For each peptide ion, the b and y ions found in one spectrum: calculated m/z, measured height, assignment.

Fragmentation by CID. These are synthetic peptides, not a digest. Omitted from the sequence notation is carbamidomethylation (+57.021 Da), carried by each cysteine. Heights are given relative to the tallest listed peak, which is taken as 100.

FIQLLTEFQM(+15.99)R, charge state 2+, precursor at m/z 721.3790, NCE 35
261.160 5 b2
322.154 7 y2
389.218 22 b3
414.189 1 y6²⁺
450.213 17 y3
470.731 3 y7²⁺
502.302 20 b4
527.273 1 y8²⁺
591.303 42 y9²⁺
597.281 46 y4
615.386 36 b5
647.845 7 y10²⁺
716.434 1 b6
726.324 12 y5
827.372 100 y6
845.477 19 b7
940.456 38 y7
992.545 10 b8
1053.540 28 y8
1120.604 5 b9
1181.598 11 y9
1267.639 8 b10
1294.682 1 y10

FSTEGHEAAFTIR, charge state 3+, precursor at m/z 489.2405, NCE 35
175.119 3 y1
195.129 1 y3²⁺
235.108 16 b2
268.663 5 y4²⁺
288.203 4 y2
304.182 4 y5²⁺
330.143 1 b6²⁺
336.155 1 b3
339.700 4 y6²⁺
389.251 14 y3
394.664 2 b7²⁺
430.183 5 b8²⁺
465.701 8 b9²⁺
501.262 13 y9²⁺
522.219 2 b5
536.319 17 y4
539.235 3 b10²⁺
565.783 13 y10²⁺
589.759 4 b11²⁺
607.356 21 y5
616.307 100 y11²⁺
646.301 3 b12²⁺
659.823 65 y12²⁺
678.393 8 y6
807.436 3 y7
859.358 1 b8
930.395 3 b9
944.495 1 y8
1001.516 1 y9
1077.464 1 b10
1178.511 1 b11

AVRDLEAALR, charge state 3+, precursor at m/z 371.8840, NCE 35
144.605 1 y2²⁺
164.111 1 b3²⁺
171.113 6 b2
175.119 7 y1
180.124 3 y3²⁺
215.642 26 y4²⁺
221.624 2 b4²⁺
278.166 12 b5²⁺
280.164 3 y5²⁺
288.203 33 y2
327.214 2 b3
336.706 4 y6²⁺
342.687 93 b6²⁺
359.240 49 y3
378.206 8 b7²⁺
394.219 1 y7²⁺
413.725 9 b8²⁺
430.277 100 y4
442.241 7 b4
470.267 2 b9²⁺
472.270 42 y8²⁺
521.804 4 y9²⁺
555.325 15 b5
559.320 11 y5
672.404 1 y6
684.367 20 b6
755.405 3 b7
787.431 1 y7
826.442 1 b8

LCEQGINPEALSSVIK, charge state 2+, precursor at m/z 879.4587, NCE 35
260.197 1 y2
274.122 3 b2
359.265 1 y3
403.165 6 b3
446.297 5 y4
472.277 1 y9²⁺
529.298 1 y10²⁺
531.223 7 b4
533.329 20 y5
588.245 6 b5
614.351 1 y12²⁺
646.413 12 y6
678.380 1 y13²⁺
701.329 25 b6
717.451 12 y7
742.901 8 y14²⁺
815.372 38 b7
822.917 7 y15²⁺
846.493 4 y8
912.424 1 b8
943.546 100 y9
1041.467 6 b9
1057.589 99 y10
1112.504 7 b10
1170.673 12 y11
1225.588 11 b11
1227.694 35 y12
1312.620 3 b12
1355.753 12 y13
1399.652 1 b13
1484.796 12 y14
1498.721 4 b14
1611.805 5 b15
1644.826 1 y15

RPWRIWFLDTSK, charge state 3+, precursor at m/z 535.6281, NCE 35
147.113 1 y1
168.100 1 y3²⁺
220.624 1 b3²⁺
234.145 4 y2
254.161 2 b2
282.155 1 y5²⁺
298.674 3 b4²⁺
335.193 34 y3
355.216 1 b5²⁺
355.690 1 y6²⁺
440.240 1 b3
448.256 1 b6²⁺
448.729 1 y7²⁺
450.219 2 y4
505.271 1 y8²⁺
521.790 6 b7²⁺
563.304 2 y5
578.332 6 b8²⁺
583.322 1 y9²⁺
596.342 1 b4
635.846 100 b9²⁺
676.362 1 y10²⁺
686.370 20 b10²⁺
709.426 1 b5
710.372 4 y6
724.888 16 y11²⁺
729.886 43 b11²⁺
895.505 1 b6
896.451 2 y7
1009.535 1 y8
1042.573 1 b7
1165.636 1 y9
1270.684 1 b9
1351.716 1 y10
1448.769 1 y11

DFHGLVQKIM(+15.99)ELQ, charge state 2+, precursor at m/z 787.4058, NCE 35
260.160 2 y2
263.103 1 b2
335.171 1 b6²⁺
389.203 2 y3
389.212 2 y6²⁺
399.201 1 b7²⁺
400.162 9 b3
453.242 1 y7²⁺
457.183 6 b4
463.248 1 b8²⁺
536.238 4 y4
559.318 2 y9²⁺
570.267 21 b5
593.308 5 b10²⁺
649.323 6 y5
656.358 25 y11²⁺
657.829 24 b11²⁺
669.336 34 b6
714.371 100 b12²⁺
729.892 20 y12²⁺
777.417 12 y6
797.394 24 b7
905.476 10 y7
925.489 7 b8
1004.544 10 y8
1038.573 9 b9
1117.629 3 y9
1174.650 10 y10
1185.609 8 b10
1311.709 1 y11
1314.651 5 b11
1427.735 5 b12
1458.777 1 y12